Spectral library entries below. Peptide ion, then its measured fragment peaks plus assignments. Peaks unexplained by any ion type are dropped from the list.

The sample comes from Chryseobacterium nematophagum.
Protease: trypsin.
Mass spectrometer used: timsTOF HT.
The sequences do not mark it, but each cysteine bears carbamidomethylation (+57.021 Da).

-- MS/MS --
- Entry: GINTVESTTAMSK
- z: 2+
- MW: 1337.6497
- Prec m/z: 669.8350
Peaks
358.211 / 4 <a4+>
368.192 / 6 <b4-H2O+>
386.204 / 9 <b4+>
436.227 / 4 <y4+>
467.260 / 8 <b5-H2O+>
537.274 / 4 <y5+>
575.774 / 18 <y11-H2O++>
614.312 / 4 <b6+>
638.320 / 15 <y6+>
707.342 / 5 <y7-H2O+>
725.351 / 30 <y7+>
836.378 / 6 <y8-H2O+>
854.393 / 100 <y8+>
953.461 / 31 <y9+>
1036.495 / 5 <y10-H2O+>
1054.510 / 23 <y10+>
1105.534 / 5 <b11+>
1151.523 / 5 <y11-NH3+>
1168.551 / 16 <y11+>
Confidence in the match: firm, 99%

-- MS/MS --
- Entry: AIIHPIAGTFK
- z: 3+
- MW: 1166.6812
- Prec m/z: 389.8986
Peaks
276.171 / 5 <y2-H2O+>
294.183 / 11 <y2+>
377.184 / 7 <int. AGTF>
452.253 / 25 <y4+>
523.289 / 26 <y5+>
587.319 / 3 <int. PIAGTF>
636.373 / 33 <y6+>
715.415 / 12 <y7-H2O+>
733.426 / 100 <y7+>
Confidence in the match: good, 90%

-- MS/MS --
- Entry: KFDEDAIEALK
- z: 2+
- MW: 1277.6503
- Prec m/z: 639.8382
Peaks
331.236 / 20 <y3+>
360.105 / 27 <int. DED>
391.199 / 23 <b3+>
573.364 / 17 <y5+>
644.391 / 11 <y6+>
706.309 / 25 <b6+>
759.431 / 37 <y7+>
801.379 / 29 <b7-H2O+>
819.395 / 41 <b7+>
888.465 / 30 <y8+>
931.393 / 14 <b8-NH3+>
948.428 / 20 <b8+>
991.470 / 18 <a9+>
1002.439 / 43 <b9-NH3+>
1003.498 / 100 <y9+>
1019.463 / 43 <b9+>
1150.561 / 52 <y10+>
Confidence in the match: firm, 99%

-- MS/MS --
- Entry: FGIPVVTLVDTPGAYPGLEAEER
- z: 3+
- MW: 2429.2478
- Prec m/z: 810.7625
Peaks
389.184 / 3 <int. PGAY>
429.233 / 2 <int. TLVD>
510.329 / 2 <int. PVVTL>
514.300 / 5 <b5+>
532.256 / 7 <y9++>
609.397 / 4 <int. PVVTLV>
613.372 / 9 <b6+>
633.286 / 7 <y5+>
686.429 / 2 <a7+>
695.338 / 2 <y13++>
714.420 / 4 <b7+>
803.393 / 8 <y7+>
827.507 / 4 <b8+>
900.446 / 100 <y8+>
926.570 / 6 <b9+>
1041.604 / 2 <b10+>
1057.045 / 3 <y20++>
1063.509 / 4 <y9+>
1134.543 / 2 <y10+>
1142.650 / 9 <b11+>
1288.616 / 39 <y12+>
1367.758 / 3 <b14+>
1530.817 / 2 <b15+>
1817.899 / 2 <y17+>
2113.062 / 2 <y20+>
2430.275 / 2 <p+>
Confidence in the match: firm, 99%